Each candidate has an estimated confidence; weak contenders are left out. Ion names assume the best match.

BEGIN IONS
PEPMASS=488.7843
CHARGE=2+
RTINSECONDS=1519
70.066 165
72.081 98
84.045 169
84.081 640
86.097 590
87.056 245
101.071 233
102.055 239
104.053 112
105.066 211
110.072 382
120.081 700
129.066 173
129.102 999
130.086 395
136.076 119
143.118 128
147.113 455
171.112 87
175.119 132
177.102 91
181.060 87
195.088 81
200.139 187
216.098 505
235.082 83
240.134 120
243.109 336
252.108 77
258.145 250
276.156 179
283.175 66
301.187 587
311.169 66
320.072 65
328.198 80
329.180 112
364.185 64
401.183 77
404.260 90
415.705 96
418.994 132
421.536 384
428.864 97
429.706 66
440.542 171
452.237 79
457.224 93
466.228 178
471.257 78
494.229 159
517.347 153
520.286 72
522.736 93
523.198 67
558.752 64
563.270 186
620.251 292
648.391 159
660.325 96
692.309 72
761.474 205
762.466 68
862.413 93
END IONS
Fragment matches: 147.113 y1, 404.260 y3, 517.347 y4, 648.391 y5, 761.474 y6, 216.098 b2, 329.180 b3, 129.102 y1-H2O, 130.086 y1-NH3, 311.169 b3-H2O, 301.187 a3, 84.045 imm(Q-NH3), 84.081 imm(K-NH3), 86.097 imm(L/I), 101.071 imm(Q), 104.053 imm(M)
Peptide: SQLMLTRK - 99%
Modified residues: none; Chemical formula: C41H77N13O12S; Precursor error: +0.5 ppm; Matched intensity: 43%; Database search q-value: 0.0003; Source protein: KAT8 regulatory NSL complex subunit 1 (Kansl1, Q80TG1); Residues: 342-349; Protein's organism: Mus musculus; Observed mass: 975.554 Da; Order not shown by the fragments: S1-Q2, T6-R7

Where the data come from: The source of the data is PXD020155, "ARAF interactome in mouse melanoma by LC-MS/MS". The sample derives from Mus musculus. Digestion protease: trypsin. The instrument in this experiment was Q Exactive HF-X; ions were fragmented by HCD.